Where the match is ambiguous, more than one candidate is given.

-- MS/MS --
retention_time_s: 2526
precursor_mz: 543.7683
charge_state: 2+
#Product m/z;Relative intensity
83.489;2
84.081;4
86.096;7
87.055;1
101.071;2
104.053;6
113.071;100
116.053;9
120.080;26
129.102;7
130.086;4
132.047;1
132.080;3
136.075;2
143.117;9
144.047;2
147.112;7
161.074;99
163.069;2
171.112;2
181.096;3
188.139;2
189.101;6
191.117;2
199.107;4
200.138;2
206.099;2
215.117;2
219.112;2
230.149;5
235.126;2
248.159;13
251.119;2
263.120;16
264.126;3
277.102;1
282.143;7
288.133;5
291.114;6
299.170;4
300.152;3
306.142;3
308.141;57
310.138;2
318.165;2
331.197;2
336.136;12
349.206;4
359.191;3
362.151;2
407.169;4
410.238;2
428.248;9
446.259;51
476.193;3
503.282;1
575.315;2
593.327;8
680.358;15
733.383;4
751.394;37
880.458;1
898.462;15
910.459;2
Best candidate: [Carbamidomethyl]-MFASFPTTK, probability 85%
Mods: carbamidomethylation on the N-terminus
Formula: C50H75N11O14S
Precursor mass error: +0.4 ppm
Explained intensity: 68%
Bonds covered: 8 of 8
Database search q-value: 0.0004
Fragment matches:
ion	m/z
Imm-K-NH3	84.081
Imm-M	104.053
Imm-F	120.080
y1-H2O	129.102
y1-NH3	130.086
y1	147.112
a1	161.074
internal-PT-CO	171.112
internal-PT-H2O	181.096
internal-FA-CO	191.117
internal-PT	199.107
y4-NH3++	215.117
internal-FA	219.112
y2-H2O	230.149
y2	248.159
internal-PTT-H2O	282.143
internal-FAS-H2O	288.133
internal-PTT	300.152
internal-FAS	306.142
a2	308.141
y3-H2O	331.197
b2	336.136
y3	349.206
b3	407.169
y4-H2O	428.248
y4	446.259
b4-H2O	476.193
y5-H2O	575.315
y5	593.327
y6	680.358
y7-H2O	733.383
y7	751.394
y8-H2O	880.458
y8	898.462

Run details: Digestion of the proteins employed trypsin. Peptides were fragmented with HCD.